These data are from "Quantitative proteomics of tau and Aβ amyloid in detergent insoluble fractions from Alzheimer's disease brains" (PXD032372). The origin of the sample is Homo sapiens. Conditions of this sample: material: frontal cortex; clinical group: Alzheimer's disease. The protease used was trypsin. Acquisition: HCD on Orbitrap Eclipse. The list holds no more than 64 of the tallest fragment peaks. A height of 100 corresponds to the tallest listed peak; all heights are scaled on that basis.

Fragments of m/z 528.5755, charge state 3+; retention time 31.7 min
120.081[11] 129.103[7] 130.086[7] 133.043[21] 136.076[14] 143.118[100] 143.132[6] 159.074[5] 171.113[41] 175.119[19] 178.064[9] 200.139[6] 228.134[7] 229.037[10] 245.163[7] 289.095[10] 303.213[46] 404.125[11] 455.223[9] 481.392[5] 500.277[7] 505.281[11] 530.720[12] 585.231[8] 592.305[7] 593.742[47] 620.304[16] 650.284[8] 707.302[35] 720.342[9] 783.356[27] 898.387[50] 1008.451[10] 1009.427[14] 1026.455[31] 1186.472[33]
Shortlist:
  AVGGIC[Carbamidomethyl]QDYDSDKR (prob. 0.99)
Formula: C64H102N20O25S
Error: +0.1 ppm
Share of listed intensity explained: 83%
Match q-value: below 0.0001
From protein: Copine-6 (CPNE6, O95741)
Residues: 343-356
Precursor neutral mass: 1582.705 Da
Peak identities: imm C(cam) at 133.043, imm Y at 136.076, a2 at 143.118, b2 at 171.113, y1 at 175.119, a3 at 200.139, b3 at 228.134, internal C[Carbamidomethyl]Q at 289.095, y2 at 303.213, internal C[Carbamidomethyl]QD at 404.125, y4 at 505.281, y9-NH3 2+ at 585.231, y9 2+ at 593.742, y5 at 620.304, y10 2+ at 650.284, y12 2+ at 707.302, y6 at 783.356, y7 at 898.387, y8-H2O at 1008.451, y8-NH3 at 1009.427, y8 at 1026.455, y9 at 1186.472